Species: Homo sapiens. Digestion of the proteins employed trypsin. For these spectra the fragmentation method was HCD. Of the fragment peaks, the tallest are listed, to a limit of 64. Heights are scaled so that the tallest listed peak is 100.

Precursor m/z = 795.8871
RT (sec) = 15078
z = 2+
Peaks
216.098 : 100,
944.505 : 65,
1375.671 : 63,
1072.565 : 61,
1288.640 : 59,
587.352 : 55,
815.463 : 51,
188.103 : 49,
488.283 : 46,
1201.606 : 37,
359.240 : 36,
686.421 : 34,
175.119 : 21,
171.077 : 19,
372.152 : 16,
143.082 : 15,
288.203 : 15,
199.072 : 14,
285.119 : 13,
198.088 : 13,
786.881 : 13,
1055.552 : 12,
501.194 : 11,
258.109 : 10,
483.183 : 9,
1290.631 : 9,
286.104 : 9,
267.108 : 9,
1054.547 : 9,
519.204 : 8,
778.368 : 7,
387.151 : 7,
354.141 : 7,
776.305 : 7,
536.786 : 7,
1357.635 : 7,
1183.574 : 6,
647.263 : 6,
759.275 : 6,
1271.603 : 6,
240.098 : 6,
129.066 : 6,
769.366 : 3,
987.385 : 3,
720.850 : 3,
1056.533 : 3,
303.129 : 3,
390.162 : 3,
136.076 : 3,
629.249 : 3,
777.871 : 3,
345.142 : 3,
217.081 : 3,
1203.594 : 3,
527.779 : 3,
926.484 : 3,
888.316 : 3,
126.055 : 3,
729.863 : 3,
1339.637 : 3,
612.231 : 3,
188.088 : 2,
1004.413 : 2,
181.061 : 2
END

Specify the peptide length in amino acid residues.
Its length is 14 residues.

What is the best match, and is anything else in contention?
NTSSEQEEVVEALR (0.99)

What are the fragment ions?
175.119 y1
288.203 y2
359.240 y3
488.283 y4
587.352 y5
686.421 y6
815.463 y7
944.505 y8
1072.565 y9
536.786 y9^2+
1201.606 y10
1288.640 y11
1375.671 y12
216.098 b2
303.129 b3
390.162 b4
519.204 b5
647.263 b6
776.305 b7
1004.413 b9
1054.547 y9-H2O
527.779 y9-H2O^2+
1271.603 y11-NH3
729.863 y13-H2O^2+
198.088 b2-H2O
199.072 b2-NH3
285.119 b3-H2O
286.104 b3-NH3
372.152 b4-H2O
501.194 b5-H2O
629.249 b6-H2O
759.275 b7-NH3
888.316 b8-NH3
987.385 b9-NH3
188.103 a2
786.881 precursor-H2O^2+
217.081 SE internal
240.098 EQ-H2O internal
258.109 EQ internal
345.142 SEQ internal
387.151 EQE internal

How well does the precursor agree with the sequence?
Calc. m/z 795.8839, error +4.0 ppm.